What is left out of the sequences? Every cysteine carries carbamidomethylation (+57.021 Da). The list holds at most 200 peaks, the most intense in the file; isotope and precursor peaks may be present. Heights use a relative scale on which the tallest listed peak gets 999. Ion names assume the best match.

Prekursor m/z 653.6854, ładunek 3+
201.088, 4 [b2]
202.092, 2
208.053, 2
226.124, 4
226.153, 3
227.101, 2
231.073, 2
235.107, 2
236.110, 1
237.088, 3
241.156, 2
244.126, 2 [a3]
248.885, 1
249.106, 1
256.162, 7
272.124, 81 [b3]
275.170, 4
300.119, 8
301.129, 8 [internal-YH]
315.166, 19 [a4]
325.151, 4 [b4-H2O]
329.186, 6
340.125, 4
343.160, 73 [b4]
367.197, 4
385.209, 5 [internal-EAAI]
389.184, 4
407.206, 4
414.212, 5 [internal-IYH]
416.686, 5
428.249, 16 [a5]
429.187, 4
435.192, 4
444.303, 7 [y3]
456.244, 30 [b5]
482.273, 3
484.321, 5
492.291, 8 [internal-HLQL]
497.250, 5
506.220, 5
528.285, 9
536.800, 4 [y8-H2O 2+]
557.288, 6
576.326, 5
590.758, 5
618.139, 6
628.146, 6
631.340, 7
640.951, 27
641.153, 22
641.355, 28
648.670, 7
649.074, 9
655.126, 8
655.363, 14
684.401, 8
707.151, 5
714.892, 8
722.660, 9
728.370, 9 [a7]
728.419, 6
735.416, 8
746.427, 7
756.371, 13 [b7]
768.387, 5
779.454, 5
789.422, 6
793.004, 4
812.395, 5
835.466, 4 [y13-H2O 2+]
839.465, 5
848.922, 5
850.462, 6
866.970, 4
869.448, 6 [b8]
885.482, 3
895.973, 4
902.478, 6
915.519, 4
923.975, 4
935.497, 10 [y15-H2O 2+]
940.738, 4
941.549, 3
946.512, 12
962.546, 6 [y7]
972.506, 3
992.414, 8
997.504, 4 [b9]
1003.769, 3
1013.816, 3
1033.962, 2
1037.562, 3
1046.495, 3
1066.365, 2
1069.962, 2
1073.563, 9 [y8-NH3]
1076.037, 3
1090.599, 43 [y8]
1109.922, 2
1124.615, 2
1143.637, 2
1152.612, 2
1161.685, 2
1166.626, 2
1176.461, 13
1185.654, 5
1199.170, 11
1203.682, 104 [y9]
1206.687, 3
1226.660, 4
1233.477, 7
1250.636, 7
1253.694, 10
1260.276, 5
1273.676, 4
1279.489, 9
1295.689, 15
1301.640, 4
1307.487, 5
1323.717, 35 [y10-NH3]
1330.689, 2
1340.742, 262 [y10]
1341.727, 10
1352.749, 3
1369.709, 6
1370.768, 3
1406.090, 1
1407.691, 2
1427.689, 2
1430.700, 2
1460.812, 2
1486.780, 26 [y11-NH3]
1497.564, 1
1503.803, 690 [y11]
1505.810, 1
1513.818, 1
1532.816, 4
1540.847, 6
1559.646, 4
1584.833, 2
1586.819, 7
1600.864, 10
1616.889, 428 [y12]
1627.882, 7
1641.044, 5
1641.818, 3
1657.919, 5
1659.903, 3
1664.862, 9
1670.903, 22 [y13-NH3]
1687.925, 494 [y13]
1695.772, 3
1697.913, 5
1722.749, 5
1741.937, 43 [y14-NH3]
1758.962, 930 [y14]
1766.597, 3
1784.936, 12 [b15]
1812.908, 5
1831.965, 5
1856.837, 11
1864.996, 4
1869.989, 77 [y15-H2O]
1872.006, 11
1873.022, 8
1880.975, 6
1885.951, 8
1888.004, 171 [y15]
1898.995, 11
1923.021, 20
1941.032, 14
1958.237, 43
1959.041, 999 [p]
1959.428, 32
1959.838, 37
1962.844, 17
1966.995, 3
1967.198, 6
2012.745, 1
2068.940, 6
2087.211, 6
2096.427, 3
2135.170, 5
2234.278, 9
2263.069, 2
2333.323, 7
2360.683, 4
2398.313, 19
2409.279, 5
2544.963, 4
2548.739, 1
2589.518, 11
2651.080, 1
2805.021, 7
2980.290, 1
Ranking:
1. AEAAIYHLQLFEELRR, 99%
Monoisotopic mass: 1958.0374 Da; Precursor mass error: -1.5 ppm; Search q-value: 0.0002; Protein's organism: Mus musculus; Observed mass: 1958.034 Da; Specificity: one end was not made by the enzyme

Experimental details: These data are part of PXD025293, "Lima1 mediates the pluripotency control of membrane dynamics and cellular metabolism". This sample is of Mus musculus origin. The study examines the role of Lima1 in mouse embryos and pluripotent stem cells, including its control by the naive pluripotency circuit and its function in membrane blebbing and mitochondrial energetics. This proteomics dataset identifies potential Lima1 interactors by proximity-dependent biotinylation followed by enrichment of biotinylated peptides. The sample: treatment: proximity-dependent biotinylation of Lima1 interactors; extract: anti-biotin antibody enrichment of biotinylated peptides. The proteins had been digested by trypsin. Note that the instrument was timsTOF Pro. Fragment peaks have been charge-reduced to 1+ wherever their charge could be determined.